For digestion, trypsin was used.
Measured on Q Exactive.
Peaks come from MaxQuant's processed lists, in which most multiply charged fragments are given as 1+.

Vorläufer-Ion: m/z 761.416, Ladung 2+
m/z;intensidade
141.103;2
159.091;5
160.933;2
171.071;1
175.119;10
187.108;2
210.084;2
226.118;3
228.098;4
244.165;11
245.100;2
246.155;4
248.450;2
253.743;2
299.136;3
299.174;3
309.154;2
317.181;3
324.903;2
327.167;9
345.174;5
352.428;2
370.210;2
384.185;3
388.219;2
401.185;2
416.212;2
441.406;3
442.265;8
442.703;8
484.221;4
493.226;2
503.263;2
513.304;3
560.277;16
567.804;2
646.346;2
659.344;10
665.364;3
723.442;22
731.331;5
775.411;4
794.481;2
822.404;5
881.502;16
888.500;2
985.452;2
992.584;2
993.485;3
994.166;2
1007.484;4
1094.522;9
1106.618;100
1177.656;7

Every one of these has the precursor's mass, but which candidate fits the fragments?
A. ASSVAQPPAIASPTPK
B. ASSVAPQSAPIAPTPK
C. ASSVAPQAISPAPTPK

Choose B, ASSVAPQSAPIAPTPK. Matches (b and y ions) = 7 for A, 10 for B and 8 for C.

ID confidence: 0.99
Fragment assignments:
mz,ion
187.108,int. SV
226.118,int. PQ
228.098,b3-H2O
244.165,y2
317.181,a4
327.167,b4-H2O
345.174,b4
384.185,int. APQS
388.219,a5
416.212,b5
442.265,y4
513.304,y5
723.442,y7
794.481,y8
881.502,y9
1106.618,y11
1177.656,y12